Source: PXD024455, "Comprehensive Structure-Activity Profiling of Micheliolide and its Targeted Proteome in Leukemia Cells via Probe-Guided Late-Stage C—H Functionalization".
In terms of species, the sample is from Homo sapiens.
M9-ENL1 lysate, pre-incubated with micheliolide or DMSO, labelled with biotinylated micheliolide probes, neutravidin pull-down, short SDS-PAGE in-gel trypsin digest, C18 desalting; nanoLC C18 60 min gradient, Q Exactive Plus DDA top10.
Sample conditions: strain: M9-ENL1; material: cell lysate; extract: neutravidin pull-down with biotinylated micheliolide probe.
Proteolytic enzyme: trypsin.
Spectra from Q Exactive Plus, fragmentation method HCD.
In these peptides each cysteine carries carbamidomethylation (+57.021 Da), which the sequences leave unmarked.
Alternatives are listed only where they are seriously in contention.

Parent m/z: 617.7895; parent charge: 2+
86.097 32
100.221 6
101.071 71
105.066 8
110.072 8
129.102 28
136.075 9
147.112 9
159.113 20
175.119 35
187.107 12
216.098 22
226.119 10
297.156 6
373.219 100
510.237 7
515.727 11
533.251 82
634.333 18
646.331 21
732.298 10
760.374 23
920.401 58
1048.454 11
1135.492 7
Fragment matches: 373.219 y3, 533.251 y4, 101.071 Q immonium, 920.401 y7, 175.119 y1, 86.097 L/I immonium, 760.374 y6, 216.098 SQ internal, 646.331 y5, 159.113 a2, 187.107 b2, 515.727 y8-H2O^2, 1048.454 y8, 1135.492 y9, 297.156 b3-H2O
Proposed peptide: VSQCNLCPTR - 0.99
Theoretical neutral mass: 1233.5594 Da | Error: +4.1 ppm | Bonds covered: 8 of 9 | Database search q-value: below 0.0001 | Observed mass: 1233.564 Da | Order not fixed by the main ion series: P8-T9